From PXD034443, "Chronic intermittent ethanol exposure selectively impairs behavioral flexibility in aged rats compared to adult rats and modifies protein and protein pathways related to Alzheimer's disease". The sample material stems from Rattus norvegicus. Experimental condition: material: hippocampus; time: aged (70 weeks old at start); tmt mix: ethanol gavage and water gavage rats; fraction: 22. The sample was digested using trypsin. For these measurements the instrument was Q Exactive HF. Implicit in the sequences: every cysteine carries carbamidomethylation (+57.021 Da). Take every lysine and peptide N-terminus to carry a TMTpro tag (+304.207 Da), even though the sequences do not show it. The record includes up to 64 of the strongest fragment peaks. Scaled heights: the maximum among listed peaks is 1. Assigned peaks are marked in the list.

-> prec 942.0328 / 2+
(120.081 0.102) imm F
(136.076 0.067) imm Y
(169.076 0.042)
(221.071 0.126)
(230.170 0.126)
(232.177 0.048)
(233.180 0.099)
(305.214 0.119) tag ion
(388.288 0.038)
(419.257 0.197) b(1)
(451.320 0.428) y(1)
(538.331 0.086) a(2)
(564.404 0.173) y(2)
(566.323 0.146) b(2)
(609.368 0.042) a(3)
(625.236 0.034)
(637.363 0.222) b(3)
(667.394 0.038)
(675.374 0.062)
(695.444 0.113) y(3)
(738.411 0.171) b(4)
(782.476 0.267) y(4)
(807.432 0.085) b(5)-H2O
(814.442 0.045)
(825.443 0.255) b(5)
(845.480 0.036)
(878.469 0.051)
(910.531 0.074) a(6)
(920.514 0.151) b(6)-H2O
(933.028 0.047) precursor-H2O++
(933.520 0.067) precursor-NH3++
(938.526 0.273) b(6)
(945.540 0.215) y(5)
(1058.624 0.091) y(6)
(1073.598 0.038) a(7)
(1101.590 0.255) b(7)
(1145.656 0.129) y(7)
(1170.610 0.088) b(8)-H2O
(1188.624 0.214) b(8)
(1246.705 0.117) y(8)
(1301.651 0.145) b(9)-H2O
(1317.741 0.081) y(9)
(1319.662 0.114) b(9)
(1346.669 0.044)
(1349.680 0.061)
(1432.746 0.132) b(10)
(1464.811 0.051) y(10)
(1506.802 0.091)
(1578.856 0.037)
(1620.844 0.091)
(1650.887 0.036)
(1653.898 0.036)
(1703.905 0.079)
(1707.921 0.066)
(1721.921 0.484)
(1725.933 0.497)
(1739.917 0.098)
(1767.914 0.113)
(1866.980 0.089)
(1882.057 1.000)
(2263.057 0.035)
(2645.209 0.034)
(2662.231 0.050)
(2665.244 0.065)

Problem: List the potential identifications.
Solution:
* NFATSLYSMIK [99%]

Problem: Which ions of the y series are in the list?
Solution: y1, y2, y3, y4, y5, y6, y7, y8, y9 and y10.

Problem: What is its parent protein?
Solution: Annexin A5 (Anxa5, P14668), residues 289 to 299.

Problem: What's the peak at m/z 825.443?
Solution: That's b(5) at m/z 825.443, in other words the first 5 residues (NFATS), charge 1+.

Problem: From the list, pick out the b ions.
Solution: b1, b2, b3, b4, b5, b6, b7, b8, b9 and b10.